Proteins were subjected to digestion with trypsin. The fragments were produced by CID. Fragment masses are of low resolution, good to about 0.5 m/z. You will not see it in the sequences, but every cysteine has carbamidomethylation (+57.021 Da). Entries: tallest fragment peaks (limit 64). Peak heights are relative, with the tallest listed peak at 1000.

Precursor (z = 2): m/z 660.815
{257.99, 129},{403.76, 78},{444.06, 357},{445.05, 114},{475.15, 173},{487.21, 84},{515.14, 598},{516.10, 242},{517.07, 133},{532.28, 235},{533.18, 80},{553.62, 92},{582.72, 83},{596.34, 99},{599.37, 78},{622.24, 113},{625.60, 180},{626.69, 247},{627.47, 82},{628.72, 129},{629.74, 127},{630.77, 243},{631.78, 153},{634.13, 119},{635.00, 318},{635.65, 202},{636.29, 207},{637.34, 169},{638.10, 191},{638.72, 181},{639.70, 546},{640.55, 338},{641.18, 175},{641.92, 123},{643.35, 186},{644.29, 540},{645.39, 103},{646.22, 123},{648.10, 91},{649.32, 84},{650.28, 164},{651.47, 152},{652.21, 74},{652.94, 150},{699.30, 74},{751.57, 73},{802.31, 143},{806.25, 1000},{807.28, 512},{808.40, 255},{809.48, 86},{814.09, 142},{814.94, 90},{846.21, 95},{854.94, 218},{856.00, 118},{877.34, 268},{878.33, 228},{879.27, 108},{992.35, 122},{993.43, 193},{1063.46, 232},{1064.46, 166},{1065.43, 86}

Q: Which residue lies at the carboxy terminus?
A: Lysine (K)

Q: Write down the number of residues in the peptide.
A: It has 11 residues.

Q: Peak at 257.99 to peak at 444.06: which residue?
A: Measured gap 186.07 versus residue mass 186.08: a match to tryptophan (W).

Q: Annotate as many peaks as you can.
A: [(475.15, "y4"), (622.24, "y5"), (806.25, "y7"), (403.76, "y7^2"), (877.34, "y8"), (1063.46, "y9"), (532.28, "y9^2"), (257.99, "b2"), (444.06, "b3"), (515.14, "b4"), (699.30, "b6"), (846.21, "b7"), (487.21, "a4"), (445.05, "b3 iso1"), (516.10, "b4 iso1"), (807.28, "y7 iso1"), (1064.46, "y9 iso1")]

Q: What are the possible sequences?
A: WAWAPSFPACK [very high]

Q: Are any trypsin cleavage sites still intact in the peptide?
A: No site was missed.

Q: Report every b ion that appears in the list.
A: b2, b3, b4, b6 and b7.

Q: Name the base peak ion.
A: You are looking at y7 at m/z 806.25, which corresponds to the last 7 residues (PSFPACK), charge 1+.

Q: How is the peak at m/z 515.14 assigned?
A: Peak m/z 515.14 -> b4: the first 4 residues (WAWA), charge 1+.